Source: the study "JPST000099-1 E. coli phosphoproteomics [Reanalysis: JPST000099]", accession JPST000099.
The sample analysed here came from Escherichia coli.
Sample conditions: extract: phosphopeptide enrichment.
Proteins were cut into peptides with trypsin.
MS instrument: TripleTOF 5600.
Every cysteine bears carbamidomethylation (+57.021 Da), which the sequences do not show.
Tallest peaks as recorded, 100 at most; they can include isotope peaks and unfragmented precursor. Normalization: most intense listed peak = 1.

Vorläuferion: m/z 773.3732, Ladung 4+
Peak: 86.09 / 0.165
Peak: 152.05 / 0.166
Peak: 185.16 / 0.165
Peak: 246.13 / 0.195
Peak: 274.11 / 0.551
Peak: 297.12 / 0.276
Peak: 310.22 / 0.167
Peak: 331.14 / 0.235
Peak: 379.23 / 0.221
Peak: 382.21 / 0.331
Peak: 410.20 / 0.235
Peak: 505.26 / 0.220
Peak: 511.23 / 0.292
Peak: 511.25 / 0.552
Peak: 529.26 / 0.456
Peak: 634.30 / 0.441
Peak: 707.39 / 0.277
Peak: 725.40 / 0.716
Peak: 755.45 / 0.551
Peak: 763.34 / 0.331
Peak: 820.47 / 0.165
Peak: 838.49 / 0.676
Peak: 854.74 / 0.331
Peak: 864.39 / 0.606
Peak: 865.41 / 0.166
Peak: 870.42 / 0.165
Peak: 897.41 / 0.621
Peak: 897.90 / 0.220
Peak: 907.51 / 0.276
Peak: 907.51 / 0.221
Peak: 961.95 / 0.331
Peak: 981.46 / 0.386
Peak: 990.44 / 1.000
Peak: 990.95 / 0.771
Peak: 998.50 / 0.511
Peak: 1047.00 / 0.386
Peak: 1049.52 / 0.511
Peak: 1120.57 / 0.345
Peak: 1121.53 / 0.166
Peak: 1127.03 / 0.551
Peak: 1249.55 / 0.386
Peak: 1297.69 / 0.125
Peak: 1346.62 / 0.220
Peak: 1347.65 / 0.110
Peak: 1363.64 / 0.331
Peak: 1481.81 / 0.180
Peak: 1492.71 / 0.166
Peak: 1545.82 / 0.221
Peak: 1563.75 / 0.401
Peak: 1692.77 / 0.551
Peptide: EQGLTPVLCIGETEAENEAGKTEEVCAR
Estimated confidence: 90%
PTMs: only the fixed ones | Formula: C126H208N36O50S2 | Error: +11.5 ppm | Intensity explained: 65% | Bond coverage: 16 of 27 | From protein: Triosephosphate isomerase (tpiA, P0A860) | Position in protein: 118-145 | Observed mass: 3089.464 Da | Order taken from the database: E1-T5, P6-V7, E14-A15, N17-E18, G20-K21, V25-R28
Fragment ions: 297.12 is b3-H2O; 410.20 is b4-H2O; 505.26 is y4; 511.25 is b5-H2O; 529.26 is b5; 634.30 is y5; 707.39 is b7-H2O; 725.40 is b7; 763.34 is y6; 820.47 is b8-H2O; 838.49 is b8; 854.74 is y23³⁺; 864.39 is y7; 897.41 is y16²⁺; 961.95 is y17²⁺; 981.46 is b9-NH3; 990.44 is y18²⁺; 990.95 is y18²⁺ M+1; 998.50 is b9; 1047.00 is y19²⁺; 1049.52 is y9; 1120.57 is y10; 1346.62 is y12-NH3; 1363.64 is y12; 1492.71 is y13; 1692.77 is y15